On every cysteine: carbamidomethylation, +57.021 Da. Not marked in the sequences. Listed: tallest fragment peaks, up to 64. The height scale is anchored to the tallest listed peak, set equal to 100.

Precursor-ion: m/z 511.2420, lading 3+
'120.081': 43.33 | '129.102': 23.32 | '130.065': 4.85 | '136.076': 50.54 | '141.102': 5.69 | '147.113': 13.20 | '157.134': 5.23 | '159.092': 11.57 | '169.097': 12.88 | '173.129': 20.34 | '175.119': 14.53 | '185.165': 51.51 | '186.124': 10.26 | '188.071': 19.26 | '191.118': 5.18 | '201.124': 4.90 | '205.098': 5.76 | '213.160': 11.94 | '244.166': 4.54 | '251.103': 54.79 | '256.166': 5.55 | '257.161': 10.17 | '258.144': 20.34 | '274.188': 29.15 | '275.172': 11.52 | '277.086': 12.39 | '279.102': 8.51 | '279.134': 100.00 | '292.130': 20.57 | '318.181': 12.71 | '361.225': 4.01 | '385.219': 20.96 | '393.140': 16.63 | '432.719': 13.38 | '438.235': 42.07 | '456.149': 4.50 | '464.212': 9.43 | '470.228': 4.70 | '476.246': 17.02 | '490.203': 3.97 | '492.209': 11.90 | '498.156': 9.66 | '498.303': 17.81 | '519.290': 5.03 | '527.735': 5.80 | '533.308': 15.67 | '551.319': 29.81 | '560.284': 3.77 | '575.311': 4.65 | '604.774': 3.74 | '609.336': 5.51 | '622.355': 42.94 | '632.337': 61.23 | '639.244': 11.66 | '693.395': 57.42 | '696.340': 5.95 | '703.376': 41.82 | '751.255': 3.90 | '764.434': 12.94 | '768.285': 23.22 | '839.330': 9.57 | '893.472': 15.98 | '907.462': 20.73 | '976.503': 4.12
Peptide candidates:
- DYNVM[Oxidation]EAAALYQK (firm)
Share of listed intensity explained: 43%; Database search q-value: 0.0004; Measured neutral mass: 1530.704 Da; Residues the ladder does not order: D1-N3
Matched peaks: y1-H2O at 129.10, Imm-Y at 136.08, y1 at 147.11, a2 at 251.10, AAL internal at 256.17, y2-H2O at 257.16, y2-NH3 at 258.14, y2 at 275.17, b3 at 393.14, y3 at 438.24, a4 at 464.21, b4 at 492.21, y4-H2O at 533.31, y4 at 551.32, y5 at 622.36, b5 at 639.24, y6 at 693.40, b6-NH3 at 751.26, y7 at 764.43, b6 at 768.29, b7 at 839.33, y8 at 893.47, y9-CH4SO at 976.50

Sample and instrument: Digested with trypsin. For these measurements the instrument was Q Exactive and fragmentation was done by HCD.